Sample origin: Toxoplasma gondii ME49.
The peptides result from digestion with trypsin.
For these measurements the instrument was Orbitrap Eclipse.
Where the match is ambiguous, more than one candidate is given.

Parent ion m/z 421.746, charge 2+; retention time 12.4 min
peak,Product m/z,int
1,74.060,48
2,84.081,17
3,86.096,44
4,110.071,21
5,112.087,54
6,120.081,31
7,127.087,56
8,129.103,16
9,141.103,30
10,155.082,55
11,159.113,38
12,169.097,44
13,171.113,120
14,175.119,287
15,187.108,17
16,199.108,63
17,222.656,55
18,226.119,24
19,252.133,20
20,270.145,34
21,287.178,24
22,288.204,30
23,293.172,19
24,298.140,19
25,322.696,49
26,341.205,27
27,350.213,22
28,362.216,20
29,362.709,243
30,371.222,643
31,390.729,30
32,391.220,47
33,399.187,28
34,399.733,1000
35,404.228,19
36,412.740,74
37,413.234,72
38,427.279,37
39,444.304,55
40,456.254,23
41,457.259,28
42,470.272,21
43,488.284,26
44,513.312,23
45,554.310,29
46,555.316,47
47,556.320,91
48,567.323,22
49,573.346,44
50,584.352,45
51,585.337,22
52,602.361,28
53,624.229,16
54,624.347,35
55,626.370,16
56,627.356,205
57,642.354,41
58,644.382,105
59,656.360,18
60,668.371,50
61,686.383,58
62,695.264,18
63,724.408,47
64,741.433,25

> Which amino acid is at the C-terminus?
Arginine, i.e. R.

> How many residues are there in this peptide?
7 residues in total.

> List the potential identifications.
TPAELRR - 99%

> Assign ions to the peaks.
{"175.119": "y1", "444.304": "y3", "573.346": "y4", "287.178": "y4++", "644.382": "y5", "322.696": "y5++", "741.433": "y6", "371.222": "y6++", "199.108": "b2", "270.145": "b3", "399.187": "b4", "668.371": "b6", "427.279": "y3-NH3", "556.320": "y4-NH3", "626.370": "y5-H2O", "627.356": "y5-NH3", "724.408": "y6-NH3", "362.216": "y6-H2O++", "362.709": "y6-NH3++", "252.133": "b3-H2O", "74.060": "a1", "171.113": "a2", "412.740": "parent-H2O++", "413.234": "parent-NH3++", "141.103": "int PA-CO", "169.097": "int PA", "298.140": "int PAE", "470.272": "int AELR", "567.323": "int PAELR", "86.096": "Imm-L/I", "112.087": "Imm-R-NH3"}